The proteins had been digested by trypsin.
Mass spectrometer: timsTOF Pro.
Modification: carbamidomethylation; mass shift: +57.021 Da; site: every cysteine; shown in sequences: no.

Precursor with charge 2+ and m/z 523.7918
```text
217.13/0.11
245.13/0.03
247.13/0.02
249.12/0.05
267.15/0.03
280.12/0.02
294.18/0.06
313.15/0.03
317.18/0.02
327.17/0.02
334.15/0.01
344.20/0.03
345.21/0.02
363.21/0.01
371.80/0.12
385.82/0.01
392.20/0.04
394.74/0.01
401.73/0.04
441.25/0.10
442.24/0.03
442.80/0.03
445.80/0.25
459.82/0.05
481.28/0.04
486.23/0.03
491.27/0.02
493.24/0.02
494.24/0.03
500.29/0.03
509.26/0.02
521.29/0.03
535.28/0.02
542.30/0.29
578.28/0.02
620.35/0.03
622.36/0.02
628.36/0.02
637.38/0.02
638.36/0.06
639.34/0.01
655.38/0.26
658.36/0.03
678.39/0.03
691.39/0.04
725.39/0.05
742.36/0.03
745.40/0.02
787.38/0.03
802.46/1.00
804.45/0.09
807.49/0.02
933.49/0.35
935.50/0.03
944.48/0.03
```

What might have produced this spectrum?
{"LMFLTFFK": 0.99}

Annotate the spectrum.
294.18 y2, 441.25 y3, 542.30 y4, 655.38 y5, 802.46 y6, 401.73 y6++, 933.49 y7, 245.13 b2, 392.20 b3, 637.38 y5-H2O, 638.36 y5-NH3, 217.13 a2

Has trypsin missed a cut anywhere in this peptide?
No missed sites.

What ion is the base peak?
m/z: 802.46 | Ion: y6 | Description: the last 6 residues (FLTFFK), charge 1+

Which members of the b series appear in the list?
b2 and b3.